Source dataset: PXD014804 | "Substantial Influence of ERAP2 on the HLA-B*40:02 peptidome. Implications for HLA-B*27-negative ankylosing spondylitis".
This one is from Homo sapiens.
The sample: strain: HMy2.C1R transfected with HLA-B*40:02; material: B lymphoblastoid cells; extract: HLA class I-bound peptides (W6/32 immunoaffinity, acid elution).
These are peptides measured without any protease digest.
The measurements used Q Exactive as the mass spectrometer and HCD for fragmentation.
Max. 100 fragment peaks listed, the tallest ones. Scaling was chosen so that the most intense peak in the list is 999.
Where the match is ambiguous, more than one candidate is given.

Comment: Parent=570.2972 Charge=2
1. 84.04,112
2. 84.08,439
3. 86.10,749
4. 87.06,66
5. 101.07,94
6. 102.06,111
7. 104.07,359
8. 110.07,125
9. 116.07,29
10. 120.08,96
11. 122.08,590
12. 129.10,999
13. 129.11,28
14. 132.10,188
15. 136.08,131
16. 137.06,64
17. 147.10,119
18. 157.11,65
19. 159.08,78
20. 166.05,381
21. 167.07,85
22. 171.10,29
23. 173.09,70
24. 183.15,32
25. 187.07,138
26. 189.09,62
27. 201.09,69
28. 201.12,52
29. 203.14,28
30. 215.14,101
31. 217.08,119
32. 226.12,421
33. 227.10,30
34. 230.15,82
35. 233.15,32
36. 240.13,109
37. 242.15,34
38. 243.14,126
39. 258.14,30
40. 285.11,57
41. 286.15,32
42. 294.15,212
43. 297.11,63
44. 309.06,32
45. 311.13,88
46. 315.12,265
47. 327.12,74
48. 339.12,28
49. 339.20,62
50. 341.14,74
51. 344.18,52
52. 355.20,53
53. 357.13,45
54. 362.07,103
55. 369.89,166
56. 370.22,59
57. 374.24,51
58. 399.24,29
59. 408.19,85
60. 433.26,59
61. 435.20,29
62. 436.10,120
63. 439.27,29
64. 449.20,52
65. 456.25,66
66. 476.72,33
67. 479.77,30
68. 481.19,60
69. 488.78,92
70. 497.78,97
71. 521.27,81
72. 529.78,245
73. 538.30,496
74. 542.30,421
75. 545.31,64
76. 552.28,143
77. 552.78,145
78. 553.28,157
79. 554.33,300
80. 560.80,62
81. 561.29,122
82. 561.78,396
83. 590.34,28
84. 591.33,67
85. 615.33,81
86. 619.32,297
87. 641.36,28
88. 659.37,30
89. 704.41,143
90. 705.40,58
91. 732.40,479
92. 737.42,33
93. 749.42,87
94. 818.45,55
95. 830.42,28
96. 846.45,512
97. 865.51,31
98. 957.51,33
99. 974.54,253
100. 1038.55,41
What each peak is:
166.05,y1 +M[Oxidation]
294.15,y2 +K
408.19,y3 +N
521.27,y4 +L
286.15,b2 +RE
399.24,b3 +L
456.25,b4 +G
619.32,b5 +Y
732.40,b6 +L
846.45,b7 +N
974.54,b8 +K
230.15,y2-CH4SO
957.51,b8-NH3
129.11,a1
591.33,a5
704.41,a6
818.45,a7
538.30,prec-CH4SO(2+)
561.29,prec-H2O(2+)
561.78,prec-NH3(2+)
84.04,imm(E-H2O)
84.08,imm(K-NH3)
86.10,imm(L/I)
87.06,imm(N)
102.06,imm(E)
136.08,imm(Y)
Best candidate: RELGYLNKM[Oxidation]
Estimated confidence: very high
Modified residues: oxidation on M9 | Elemental formula: C49H82N14O15S | Calculated monoisotopic mass: 1138.5805 Da | Precursor error: -0.6 ppm | Bond coverage: 7 of 8 | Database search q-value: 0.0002 | Protein: TRAF-interacting protein with FHA domain-containing protein A (TIFA, Q96CG3) | Protein positions: 101-109 | Precursor neutral mass: 1138.580 Da | Order not fixed by the main ion series: R1-E2